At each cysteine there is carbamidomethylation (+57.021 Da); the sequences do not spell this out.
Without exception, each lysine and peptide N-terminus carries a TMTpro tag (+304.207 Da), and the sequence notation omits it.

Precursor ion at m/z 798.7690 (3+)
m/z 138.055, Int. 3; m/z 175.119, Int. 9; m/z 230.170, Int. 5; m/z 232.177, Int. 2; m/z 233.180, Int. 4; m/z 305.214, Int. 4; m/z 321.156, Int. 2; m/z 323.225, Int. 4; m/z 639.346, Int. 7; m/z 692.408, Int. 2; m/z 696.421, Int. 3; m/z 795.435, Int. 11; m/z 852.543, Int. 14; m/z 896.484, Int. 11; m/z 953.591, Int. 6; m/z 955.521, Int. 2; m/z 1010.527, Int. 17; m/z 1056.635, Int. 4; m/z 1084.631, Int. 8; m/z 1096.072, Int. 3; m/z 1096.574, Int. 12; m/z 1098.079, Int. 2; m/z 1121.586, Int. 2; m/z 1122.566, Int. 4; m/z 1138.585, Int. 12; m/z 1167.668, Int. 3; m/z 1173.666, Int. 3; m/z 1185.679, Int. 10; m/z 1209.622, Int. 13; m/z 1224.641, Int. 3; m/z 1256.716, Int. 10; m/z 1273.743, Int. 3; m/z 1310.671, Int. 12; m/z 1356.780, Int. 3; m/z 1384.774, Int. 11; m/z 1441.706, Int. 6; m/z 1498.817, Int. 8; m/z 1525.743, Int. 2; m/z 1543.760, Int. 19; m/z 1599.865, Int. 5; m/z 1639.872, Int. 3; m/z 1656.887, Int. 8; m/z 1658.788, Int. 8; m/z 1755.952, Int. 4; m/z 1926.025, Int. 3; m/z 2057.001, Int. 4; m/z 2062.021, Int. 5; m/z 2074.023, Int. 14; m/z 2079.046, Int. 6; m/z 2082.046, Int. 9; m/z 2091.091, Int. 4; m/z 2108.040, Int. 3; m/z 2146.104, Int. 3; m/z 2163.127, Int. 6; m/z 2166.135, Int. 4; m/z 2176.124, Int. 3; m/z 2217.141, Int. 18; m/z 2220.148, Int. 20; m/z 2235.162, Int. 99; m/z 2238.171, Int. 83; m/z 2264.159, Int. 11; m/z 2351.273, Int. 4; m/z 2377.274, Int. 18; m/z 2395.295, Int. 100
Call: KDTMTAQNTGVSTLYR
ID confidence: 99%
Elemental formula: C90[13C]14H174N24[15N]4O33S; Monoisotopic mass: 2393.2870 Da; Precursor error: -0.8 ppm; Explained intensity: 29%; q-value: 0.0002; Measured neutral mass: 2393.285 Da; Residues whose order the peaks leave open: K1-D2, S12-Y15
Peaks accounted for: 175.119 [y1], 305.214 [intact tag], 321.156 [y2-NH3], 639.346 [y5], 795.435 [y7], 852.543 [b2], 896.484 [y8], 953.591 [b3], 1010.527 [y9], 1056.635 [a4], 1084.631 [b4], 1138.585 [y10], 1167.668 [b5-H2O], 1185.679 [b5], 1209.622 [y11], 1256.716 [b6], 1310.671 [y12], 1356.780 [a7], 1384.774 [b7], 1441.706 [y13], 1498.817 [b8], 1525.743 [y14-NH3], 1599.865 [b9], 1639.872 [b10-NH3], 1656.887 [b10], 1755.952 [b11], 1926.025 [b13-H2O]

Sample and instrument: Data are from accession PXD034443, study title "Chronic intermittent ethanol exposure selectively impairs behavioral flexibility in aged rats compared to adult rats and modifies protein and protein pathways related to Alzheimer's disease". Sampled organism(s): Rattus norvegicus. Experimental condition: material: hippocampus; time: aged (70 weeks old at start); tmt mix: ethanol gavage and water gavage rats; fraction: 9. Digestion protease: trypsin. The instrument in this experiment was Q Exactive HF.